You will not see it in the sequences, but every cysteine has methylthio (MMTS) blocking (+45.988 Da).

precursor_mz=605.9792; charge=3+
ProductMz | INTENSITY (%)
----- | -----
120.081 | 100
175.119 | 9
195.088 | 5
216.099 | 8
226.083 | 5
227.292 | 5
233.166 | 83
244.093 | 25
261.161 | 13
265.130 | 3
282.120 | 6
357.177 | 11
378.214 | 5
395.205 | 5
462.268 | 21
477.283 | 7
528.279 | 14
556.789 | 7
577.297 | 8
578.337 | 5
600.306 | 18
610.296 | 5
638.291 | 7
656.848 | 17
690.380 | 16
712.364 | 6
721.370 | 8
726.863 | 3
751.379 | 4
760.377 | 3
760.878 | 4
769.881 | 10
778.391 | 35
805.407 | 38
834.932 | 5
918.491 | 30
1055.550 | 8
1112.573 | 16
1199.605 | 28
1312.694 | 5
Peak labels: 175.119 [y1 +R] | 462.268 [y4 +STV] | 577.297 [y5 +D] | 690.380 [y6 +L] | 805.407 [y7 +D] | 918.491 [y8 +I] | 1055.550 [y9 +H] | 528.279 [y9²⁺] | 1112.573 [y10 +G] | 556.789 [y10²⁺] | 1199.605 [y11 +S] | 600.306 [y11²⁺] | 1312.694 [y12 +L] | 656.848 [y12²⁺] | 721.370 [y13²⁺ +E] | 778.391 [y14²⁺ +N] | 834.932 [y15²⁺ +I] | 261.161 [b2 +FI] | 712.364 [y13-H2O²⁺] | 769.881 [y14-NH3²⁺] | 233.166 [a2] | 195.088 [int(GH)] | 216.099 [int(NE-CO)] | 226.083 [int(NE-H2O)] | 244.093 [int(NE)] | 282.120 [int(SGH)] | 357.177 [int(INE)] | 395.205 [int(LSGH)] | 120.081 [immonium F]
Best candidate: FINELSGHIDLDSTVR (confidence 0.99)
Mods: none
Precursor error: -0.3 ppm
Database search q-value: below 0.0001

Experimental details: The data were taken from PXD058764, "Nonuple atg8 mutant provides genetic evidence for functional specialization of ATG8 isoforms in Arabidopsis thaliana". Taxon: Arabidopsis thaliana. Experimental condition: strain: Col-0; material: seedlings, 7-day-old; extract: streptavidin pull-down of biotinylated proteins, on-bead trypsin digest. The proteins had been digested by trypsin. The peptide ions were fragmented by HCD; the mass spectrometer was Orbitrap Exploris 480.